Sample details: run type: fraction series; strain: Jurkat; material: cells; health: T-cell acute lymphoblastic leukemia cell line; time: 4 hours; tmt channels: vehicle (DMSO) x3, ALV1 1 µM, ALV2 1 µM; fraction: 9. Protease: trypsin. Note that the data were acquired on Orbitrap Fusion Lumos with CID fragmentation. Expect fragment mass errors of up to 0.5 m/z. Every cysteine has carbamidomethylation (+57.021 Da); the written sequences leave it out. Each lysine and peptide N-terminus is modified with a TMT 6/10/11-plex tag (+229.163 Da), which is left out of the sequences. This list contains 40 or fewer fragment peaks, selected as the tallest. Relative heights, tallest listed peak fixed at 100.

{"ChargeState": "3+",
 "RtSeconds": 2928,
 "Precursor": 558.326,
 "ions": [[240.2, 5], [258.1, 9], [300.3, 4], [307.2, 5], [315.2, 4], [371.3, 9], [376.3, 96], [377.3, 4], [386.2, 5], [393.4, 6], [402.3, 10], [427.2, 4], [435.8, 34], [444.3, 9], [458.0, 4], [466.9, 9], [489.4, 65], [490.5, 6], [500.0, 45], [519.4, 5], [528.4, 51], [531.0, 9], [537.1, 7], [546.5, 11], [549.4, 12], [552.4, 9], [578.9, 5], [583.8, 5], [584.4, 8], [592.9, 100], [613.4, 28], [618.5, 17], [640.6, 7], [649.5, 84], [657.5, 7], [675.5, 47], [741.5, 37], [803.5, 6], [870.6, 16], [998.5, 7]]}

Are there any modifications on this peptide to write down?
No modifications to list.

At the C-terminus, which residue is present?
Lysine [K].

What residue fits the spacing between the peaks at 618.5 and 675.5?
A difference of 57.0 is observed; it matches glycine (G), residue mass 57.0.

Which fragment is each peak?
371.3 -> b5++ | 376.3 -> y1+ | 377.3 -> y1+ iso1 | 393.4 -> y5-H2O++ | 402.3 -> y5++ | 435.8 -> b6++ | 458.0 -> y6-H2O++ | 466.9 -> y6++ | 489.4 -> y2+ | 490.5 -> y2+ iso1 | 500.0 -> b7++ | 519.4 -> b8-H2O++ | 528.4 -> b8++ | 531.0 -> y7++ | 552.4 -> precursor-H2O+++ | 583.8 -> b9-H2O++ | 592.9 -> b9++ | 613.4 -> b4+ | 618.5 -> y3+ | 640.6 -> b10-H2O++ | 649.5 -> b10++ | 657.5 -> y4-H2O+ | 675.5 -> y4+ | 741.5 -> b5+ | 803.5 -> y5+ | 870.6 -> b6+ | 998.5 -> b7+

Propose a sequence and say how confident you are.
AQALQEQGELK
Confidence: very strong
Close rivals: nothing close

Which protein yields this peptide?
Centrosome-associated protein CEP250 (CEP250, Q9BV73), residues 1402 to 1412.

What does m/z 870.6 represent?
The m/z 870.6 peak is b6+, meaning the first 6 residues (AQALQE), charge 1+.

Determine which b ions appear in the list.
b4, b5, b6, b7, b8, b9 and b10.